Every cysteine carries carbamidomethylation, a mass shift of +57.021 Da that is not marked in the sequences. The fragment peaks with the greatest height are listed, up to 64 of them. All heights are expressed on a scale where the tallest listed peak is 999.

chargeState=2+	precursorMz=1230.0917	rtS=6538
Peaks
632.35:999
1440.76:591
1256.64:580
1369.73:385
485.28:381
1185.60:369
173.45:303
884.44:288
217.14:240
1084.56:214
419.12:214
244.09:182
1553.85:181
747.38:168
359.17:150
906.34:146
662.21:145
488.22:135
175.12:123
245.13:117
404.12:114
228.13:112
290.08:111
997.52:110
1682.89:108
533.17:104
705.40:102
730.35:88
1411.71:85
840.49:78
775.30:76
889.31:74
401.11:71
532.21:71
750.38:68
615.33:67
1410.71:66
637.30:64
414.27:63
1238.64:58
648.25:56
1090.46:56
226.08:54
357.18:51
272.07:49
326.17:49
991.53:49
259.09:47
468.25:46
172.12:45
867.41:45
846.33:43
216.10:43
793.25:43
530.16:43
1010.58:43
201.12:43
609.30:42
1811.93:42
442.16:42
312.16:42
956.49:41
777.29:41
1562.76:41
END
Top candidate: MINECEEIALATSIHDFPNVR
Chance of being right: 0.99
PTMs: only the fixed ones; Theoretical neutral mass: 2458.1621 Da; Precursor mass error: +2.8 ppm; Intensity explained: 82%; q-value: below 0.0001; Protein: Pyridoxamine 5'-phosphate oxidase family protein (pdxH, D5RES8); Residues: 10-30; Taxon: Fusobacterium nucleatum; Residues the ladder does not order: M1-I2, P18-V20
What each peak is: y1 175.12 | internal SI 201.12 | internal NE-28 216.10 | a2 217.14 | internal NE-18 226.08 | internal IN 228.13 | internal NE 244.09 | b2 245.13 | internal EE 259.09 | internal EC-18 272.07 | internal EC 290.08 | internal INE 357.18 | b3 359.17 | internal ECE-18 401.11 | internal NEC 404.12 | internal ECE 419.12 | y4-17 468.25 | y4 485.28 | b4 488.22 | internal CEEI 532.21 | internal NECE 533.17 | y5-17 615.33 | y5 632.35 | b5 648.25 | y6-17 730.35 | y6 747.38 | b6 777.29 | y7-17 867.41 | y7 884.44 | b7-17 889.31 | b7 906.34 | y8 997.52 | y9 1084.56 | b9 1090.46 | y10 1185.60 | y11-18 1238.64 | y11 1256.64 | y12 1369.73 | y13 1440.76 | y14 1553.85 | y15 1682.89 | y16 1811.93

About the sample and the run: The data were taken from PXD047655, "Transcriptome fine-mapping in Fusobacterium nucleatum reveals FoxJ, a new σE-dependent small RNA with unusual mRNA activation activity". The biological material was derived from Fusobacterium nucleatum subsp. nucleatum ATCC 23726. Sample conditions: strain: ATCC 23726; material: cells; genome: NZ_CP028109.1. Enzymatic digestion was performed using trypsin. Acquisition details: instrument Orbitrap Fusion, fragmentation HCD.